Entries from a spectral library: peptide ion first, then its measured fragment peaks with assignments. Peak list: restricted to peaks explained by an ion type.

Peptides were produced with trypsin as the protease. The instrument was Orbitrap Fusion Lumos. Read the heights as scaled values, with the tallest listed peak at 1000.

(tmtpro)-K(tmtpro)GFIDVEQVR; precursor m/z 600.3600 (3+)
175.118[306] = y1|305.215[88] = cleaved tag|369.262[83] = b1^2+|402.245[249] = y3|471.307[94] = b3^2+|
471.810[102] = b3^2+ isotope|585.361[440] = b5^2+|630.355[1000] = y5|634.893[142] = b6^2+|699.417[182] = b7^2+|
745.383[191] = y6|763.447[76] = b8^2+|763.950[86] = b8^2+ isotope|1062.556[312] = y9
Reliability: confident, 99%

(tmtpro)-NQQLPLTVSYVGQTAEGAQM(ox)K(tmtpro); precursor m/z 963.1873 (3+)
136.076[49] = imm. Y|294.181[139] = internal-PLT-18|312.192[58] = internal-PLT|451.320[216] = y1|534.357[76] = y2-64|
598.354[106] = y2|662.413[59] = y3-64|675.374[209] = b3|788.458[1000] = b4|790.473[126] = y5-64|
854.471[161] = y5|919.515[64] = y6-64|983.513[94] = y6|990.548[47] = y7-64|998.594[123] = b6|
1054.548[87] = y7|1081.634[61] = b7-18|1091.602[46] = y8-64|1099.647[82] = b7|1155.604[54] = y8|
1180.695[57] = b8-18|1198.708[78] = b8|1267.733[76] = b9-18|1276.683[55] = y10-64|1285.750[54] = b9|
1340.682[73] = y10|1448.807[43] = b10
Reliability: confident, 99%

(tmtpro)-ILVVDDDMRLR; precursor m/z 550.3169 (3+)
175.119[196] = y1|288.175[1000] = y4^2+|305.215[158] = cleaved tag|345.689[319] = y5^2+|390.303[134] = a1|
403.202[395] = y6^2+|418.298[383] = b1|531.383[572] = b2|558.318[110] = y4-17|575.344[185] = y4|
616.327[98] = y10^2+|616.826[131] = y10^2+ isotope|630.451[283] = b3|690.371[116] = y5|788.373[110] = y6-17|
903.402[175] = y7-17|1002.471[200] = y8-17|1214.618[109] = y10-17
Reliability: confident, 99%

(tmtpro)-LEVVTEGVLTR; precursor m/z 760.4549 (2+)
305.214[769] = cleaved tag|390.302[443] = a1|418.299[648] = b1|545.338[1000] = y5|547.344[502] = b2|
646.409[796] = b3|745.482[784] = b4|775.436[420] = y7|874.499[374] = y8|973.568[593] = y9|
975.575[367] = b6|1032.587[593] = b7|1102.612[1000] = y10
Reliability: confident, 99%

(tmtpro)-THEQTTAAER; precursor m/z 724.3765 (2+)
175.119[774] = y1|305.215[304] = cleaved tag|375.198[182] = y3|406.262[722] = b1|442.233[245] = b5-18^2+|
446.234[283] = y4|451.237[210] = b5^2+|492.757[419] = b6-18^2+|528.276[359] = b7-18^2+|537.281[284] = b7^2+|
543.321[410] = b2|547.283[217] = y5|572.801[242] = b8^2+|648.327[199] = y6|672.364[519] = b3|
715.369[881] = prec-18^2+|776.388[929] = y7|800.425[322] = b4|901.470[200] = b5|905.435[504] = y8|
1042.492[1000] = y9|1273.624[380] = b9|1274.617[394] = b9 isotope
Reliability: confident, 99%

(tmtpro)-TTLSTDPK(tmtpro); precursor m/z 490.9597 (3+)
217.082[29] = internal-TD|274.690[667] = y2^2+|305.215[64] = cleaved tag|332.203[19] = y3^2+|406.263[187] = b1|
451.320[584] = y1|479.315[35] = a2|489.299[285] = b2-18|507.310[698] = b2|548.373[1000] = y2|
592.400[97] = a3|602.384[83] = b3-18|620.394[370] = b3|663.401[43] = y3|679.433[28] = a4|
689.415[171] = b4-18|707.427[124] = b4|790.462[39] = b5-18|923.499[99] = b6
Reliability: confident, 99%